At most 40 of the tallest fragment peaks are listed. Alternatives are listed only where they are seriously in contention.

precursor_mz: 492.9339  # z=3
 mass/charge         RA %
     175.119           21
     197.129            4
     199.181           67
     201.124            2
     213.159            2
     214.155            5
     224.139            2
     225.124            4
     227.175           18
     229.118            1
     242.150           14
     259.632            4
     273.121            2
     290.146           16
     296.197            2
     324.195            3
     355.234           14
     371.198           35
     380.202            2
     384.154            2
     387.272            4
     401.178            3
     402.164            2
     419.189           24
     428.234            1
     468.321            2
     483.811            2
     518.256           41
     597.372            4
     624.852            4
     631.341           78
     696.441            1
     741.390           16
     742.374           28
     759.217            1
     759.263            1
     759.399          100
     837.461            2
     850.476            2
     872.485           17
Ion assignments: y1 +R at 175.12 | b2 +LV at 213.16 | b7 at 759.40 | b8 +L at 872.49 | b7-18 at 741.39 | b7-17 at 742.37
Suggested sequence: LVFNEGVLIDAMR
Confidence: moderate
Probably co-isolated: LLQLVEDR [z=2] - b2 at 227.18 | y2 at 290.15 | b3 at 355.23 | y3 at 419.19 | b4 at 468.32 | y4 at 518.26 | y5 at 631.34

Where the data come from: The sample derives from Mus musculus. Proteolysis was carried out with trypsin. Fragment spectra were generated by HCD and measured on Orbitrap Exploris 480.